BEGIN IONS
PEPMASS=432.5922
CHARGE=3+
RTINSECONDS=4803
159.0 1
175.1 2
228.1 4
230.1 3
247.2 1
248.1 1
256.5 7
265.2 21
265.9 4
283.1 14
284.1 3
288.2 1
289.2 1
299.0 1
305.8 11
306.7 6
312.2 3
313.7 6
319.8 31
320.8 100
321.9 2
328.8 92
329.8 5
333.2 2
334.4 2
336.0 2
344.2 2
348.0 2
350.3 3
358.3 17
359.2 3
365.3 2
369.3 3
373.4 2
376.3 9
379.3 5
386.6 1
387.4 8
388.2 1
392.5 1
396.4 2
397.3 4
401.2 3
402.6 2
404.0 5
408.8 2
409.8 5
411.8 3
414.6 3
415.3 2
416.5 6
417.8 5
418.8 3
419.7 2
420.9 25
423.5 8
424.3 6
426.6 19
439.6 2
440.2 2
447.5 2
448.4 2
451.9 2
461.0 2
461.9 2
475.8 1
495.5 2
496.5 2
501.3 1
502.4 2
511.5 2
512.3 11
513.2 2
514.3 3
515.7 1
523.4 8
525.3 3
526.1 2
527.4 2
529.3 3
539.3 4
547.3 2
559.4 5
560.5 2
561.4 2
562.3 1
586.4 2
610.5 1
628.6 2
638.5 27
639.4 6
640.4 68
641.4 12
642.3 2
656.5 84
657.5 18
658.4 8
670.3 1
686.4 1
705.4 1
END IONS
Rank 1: (tmt)-GAPGQPGTILR - very high
Modifications: a TMT 6/10/11-plex tag on the N-terminus; Calculated mass: 1294.7560 Da; Precursor error: -1.0 ppm; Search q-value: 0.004; Stretches of unproven order: G1-A2, P3-G4, G7-L10
Matched peaks:
y1 175.1
y5 559.4
y6 656.5
y6++ 328.8
b2 358.3
b4 512.3
b5 640.4
b5++ 320.8
y6-H2O 638.5
y6-H2O++ 319.8
prec-H2O+++ 426.6
b2 isotope 359.2
b4 isotope 513.2
y5 isotope 560.5
y6-H2O isotope 639.4
b5 isotope 641.4
y6 isotope 657.5

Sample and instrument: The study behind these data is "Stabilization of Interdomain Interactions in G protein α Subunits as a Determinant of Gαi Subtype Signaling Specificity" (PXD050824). Sample species: Homo sapiens. Proteolysis was carried out with trypsin. Mass spectrometer Orbitrap Fusion, fragmentation CID. Low-resolution MS/MS; allow 0.5 m/z on fragment masses.